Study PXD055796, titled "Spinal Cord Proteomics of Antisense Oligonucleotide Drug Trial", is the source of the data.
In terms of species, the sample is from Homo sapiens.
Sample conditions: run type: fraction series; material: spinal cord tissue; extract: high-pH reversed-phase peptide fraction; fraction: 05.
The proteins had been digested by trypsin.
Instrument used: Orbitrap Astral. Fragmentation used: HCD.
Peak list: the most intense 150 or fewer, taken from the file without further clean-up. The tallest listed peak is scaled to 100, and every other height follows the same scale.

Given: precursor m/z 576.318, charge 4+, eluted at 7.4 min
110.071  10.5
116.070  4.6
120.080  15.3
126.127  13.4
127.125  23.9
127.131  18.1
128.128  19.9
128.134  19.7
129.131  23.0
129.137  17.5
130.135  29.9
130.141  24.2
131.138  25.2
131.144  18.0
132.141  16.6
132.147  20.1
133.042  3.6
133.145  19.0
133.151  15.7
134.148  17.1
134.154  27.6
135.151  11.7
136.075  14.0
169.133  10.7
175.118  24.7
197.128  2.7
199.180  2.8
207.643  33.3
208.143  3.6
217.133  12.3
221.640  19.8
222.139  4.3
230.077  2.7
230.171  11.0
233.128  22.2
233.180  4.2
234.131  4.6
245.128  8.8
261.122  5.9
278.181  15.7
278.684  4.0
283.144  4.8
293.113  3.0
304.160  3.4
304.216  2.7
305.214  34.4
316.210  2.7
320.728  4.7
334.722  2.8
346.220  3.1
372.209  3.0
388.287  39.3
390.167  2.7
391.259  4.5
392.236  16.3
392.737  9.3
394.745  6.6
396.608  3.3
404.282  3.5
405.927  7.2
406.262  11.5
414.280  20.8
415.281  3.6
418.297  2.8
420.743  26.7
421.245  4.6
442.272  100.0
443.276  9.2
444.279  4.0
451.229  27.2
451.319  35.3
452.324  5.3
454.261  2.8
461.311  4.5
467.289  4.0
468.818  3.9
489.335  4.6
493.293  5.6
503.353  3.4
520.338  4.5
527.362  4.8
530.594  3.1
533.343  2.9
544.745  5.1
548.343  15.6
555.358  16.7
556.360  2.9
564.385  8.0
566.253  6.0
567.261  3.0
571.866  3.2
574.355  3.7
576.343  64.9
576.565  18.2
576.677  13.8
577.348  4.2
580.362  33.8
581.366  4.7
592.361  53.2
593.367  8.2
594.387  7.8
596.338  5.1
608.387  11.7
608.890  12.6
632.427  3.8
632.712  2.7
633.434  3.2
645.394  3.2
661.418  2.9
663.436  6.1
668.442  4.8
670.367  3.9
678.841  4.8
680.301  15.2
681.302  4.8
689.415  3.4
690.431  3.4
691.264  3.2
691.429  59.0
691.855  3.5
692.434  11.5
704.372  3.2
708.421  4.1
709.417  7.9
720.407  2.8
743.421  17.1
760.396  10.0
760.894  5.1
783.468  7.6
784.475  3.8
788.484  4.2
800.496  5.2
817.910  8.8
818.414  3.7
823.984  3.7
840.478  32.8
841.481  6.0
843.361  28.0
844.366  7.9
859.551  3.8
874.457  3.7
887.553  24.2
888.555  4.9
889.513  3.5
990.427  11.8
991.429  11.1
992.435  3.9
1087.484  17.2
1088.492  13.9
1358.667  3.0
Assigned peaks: y1 +R at 175.118; y2 +E at 304.160; y3 +F at 451.229; y4 +D at 566.253; y5 +N at 680.301; y6 +Y at 843.361; y7 +F at 990.427; y8 +P at 1087.484; y9++ +K(tmtpro) at 760.396; y10++ +D at 817.910; y11++ +L at 874.457; b1 +(tmtpro)-H at 442.272; b1++ at 221.640; b2 +L at 555.358; b2++ at 278.181; b3 +L at 668.442; b3++ at 334.722; b4 +D at 783.468; b4++ at 392.236; b5++ +K(tmtpro) at 608.387; b5+++ at 405.927; a1 at 414.280; a2 at 527.362; int. LDK(tmtpro) at 661.418; imm. H at 110.071; imm. F at 120.080; imm. Y at 136.075; tag ion at 305.214; reporter at 126.127; reporter at 127.125; reporter at 127.131; reporter at 128.128; reporter at 128.134; reporter at 129.131; reporter at 129.137; reporter at 130.135; reporter at 130.141; reporter at 131.138; reporter at 131.144; reporter at 132.141; reporter at 132.147; reporter at 133.145; reporter at 133.151; reporter at 134.148; reporter at 134.154; reporter at 135.151; b2++ iso1 at 278.684; b4++ iso1 at 392.737; a1 iso1 at 415.281; b1 iso1 at 443.276; b1 iso2 at 444.279; b2 iso1 at 556.360; y4 iso1 at 567.261; b5++ iso1 at 608.890; y5 iso1 at 681.302; y9++ iso1 at 760.894; b4 iso1 at 784.475; y10++ iso1 at 818.414; y6 iso1 at 844.366; y7 iso1 at 991.429; y7 iso2 at 992.435; y8 iso1 at 1088.492
Hits:
- (tmtpro)-HLLDK(tmtpro)PFYNDFER [0.99]
Monoisotopic mass: 2301.2403 Da; Protein: Polyunsaturated fatty acid 5-lipoxygenase (ALOX5, P09917); Location: 36-48